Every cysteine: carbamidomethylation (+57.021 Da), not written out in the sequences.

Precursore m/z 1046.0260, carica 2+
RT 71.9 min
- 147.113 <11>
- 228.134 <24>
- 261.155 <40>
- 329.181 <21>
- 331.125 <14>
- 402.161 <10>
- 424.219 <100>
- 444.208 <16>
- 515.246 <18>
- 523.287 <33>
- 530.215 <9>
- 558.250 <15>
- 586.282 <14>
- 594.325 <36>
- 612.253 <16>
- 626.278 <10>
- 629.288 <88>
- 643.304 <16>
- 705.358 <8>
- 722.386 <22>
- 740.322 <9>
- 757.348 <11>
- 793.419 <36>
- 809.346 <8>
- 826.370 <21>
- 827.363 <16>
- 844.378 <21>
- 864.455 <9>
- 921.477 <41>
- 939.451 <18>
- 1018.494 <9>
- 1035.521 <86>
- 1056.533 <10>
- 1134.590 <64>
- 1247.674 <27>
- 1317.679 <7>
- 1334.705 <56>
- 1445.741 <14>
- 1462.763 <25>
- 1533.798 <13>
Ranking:
  [+43.0058]-ALTDNAQSLVNGAAQAVYNK [fair]
Measured neutral mass: 2090.037 Da
Explained peaks: 424.219 = y3, 629.288 = b6, 1035.521 = y10, 1134.590 = y11, 1334.705 = y13, 921.477 = y9, 261.155 = y2, 594.325 = y5, 793.419 = y7, 523.287 = y4, 1247.674 = y12, 1462.763 = y14, 228.134 = b2, 722.386 = y6, 844.378 = b8, 329.181 = b3, 826.370 = b8-18, 939.451 = b9-18, 444.208 = b4, 558.250 = b5, 1445.741 = y14-17, 331.125 = internal-TDN, 1533.798 = y15, 757.348 = b7, 147.113 = y1, 402.161 = internal-TDNA, 1056.533 = b10, 864.455 = y8, 1018.494 = y10-17, 740.322 = b7-17, 705.358 = y6-17, 1317.679 = y13-17

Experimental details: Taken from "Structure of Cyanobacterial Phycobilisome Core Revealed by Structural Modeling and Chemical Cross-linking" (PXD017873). The sample comes from Synechocystis sp. PCC 6803 substr. GT-S. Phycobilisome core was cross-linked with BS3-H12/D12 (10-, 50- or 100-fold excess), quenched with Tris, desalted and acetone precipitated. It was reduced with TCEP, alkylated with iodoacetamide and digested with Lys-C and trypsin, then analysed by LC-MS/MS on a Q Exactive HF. Conditions of this sample: treatment: BS3 chemical cross-linking. The enzyme used for digestion was trypsin. The instrument used was Q Exactive HF.